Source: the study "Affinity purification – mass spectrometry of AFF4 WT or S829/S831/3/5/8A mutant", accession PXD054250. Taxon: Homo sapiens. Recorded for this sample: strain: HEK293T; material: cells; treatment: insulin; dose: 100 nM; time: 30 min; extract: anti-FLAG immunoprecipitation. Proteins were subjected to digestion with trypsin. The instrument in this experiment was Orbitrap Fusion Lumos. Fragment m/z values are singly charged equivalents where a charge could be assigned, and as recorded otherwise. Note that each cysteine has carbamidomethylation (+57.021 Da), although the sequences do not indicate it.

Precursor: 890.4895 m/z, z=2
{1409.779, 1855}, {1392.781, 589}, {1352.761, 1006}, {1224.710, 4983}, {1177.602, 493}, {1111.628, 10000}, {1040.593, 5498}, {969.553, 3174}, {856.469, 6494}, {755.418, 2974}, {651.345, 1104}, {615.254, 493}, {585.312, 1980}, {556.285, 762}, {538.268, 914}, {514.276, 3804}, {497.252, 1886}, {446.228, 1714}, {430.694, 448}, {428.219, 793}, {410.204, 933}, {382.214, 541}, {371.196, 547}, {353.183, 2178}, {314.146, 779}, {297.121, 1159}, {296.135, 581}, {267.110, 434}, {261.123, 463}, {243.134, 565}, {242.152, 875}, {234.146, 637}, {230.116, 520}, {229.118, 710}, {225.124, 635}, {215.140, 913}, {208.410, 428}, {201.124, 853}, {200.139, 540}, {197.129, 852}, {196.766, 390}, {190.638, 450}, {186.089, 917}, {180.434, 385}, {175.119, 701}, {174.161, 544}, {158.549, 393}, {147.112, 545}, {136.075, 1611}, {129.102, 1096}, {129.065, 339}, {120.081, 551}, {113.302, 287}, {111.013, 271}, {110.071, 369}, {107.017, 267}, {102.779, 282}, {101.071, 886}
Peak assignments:
101.071: immonium Q
175.119: y1
186.089: internal-QG
215.140: a2
225.124: b2-H2O
242.152: internal-LQ
243.134: b2
314.146: internal-QGQ
353.183: b3-H2O
371.196: b3
410.204: b4-H2O
428.219: b4
497.252: y5-NH3
514.276: y5
538.268: b5-H2O
585.312: y6
651.345: b6-H2O
755.418: y8
856.469: y9
969.553: y10
1040.593: y11
1111.628: y12
1224.710: y13
1352.761: y14
1392.781: y15-NH3
1409.779: y15
Proposed peptides:
#1 ELQGQIAAITGIAPGGQR [99%]
Modified residues: none
Theoretical neutral mass: 1778.9639 Da
Protein: Ubiquitin thioesterase OTU1 (YOD1, Q5VVQ6)
Location: 71-88
Protein's organism: Homo sapiens
Residues whose order the peaks leave open: E1-L2, G11-I12, P14-Q17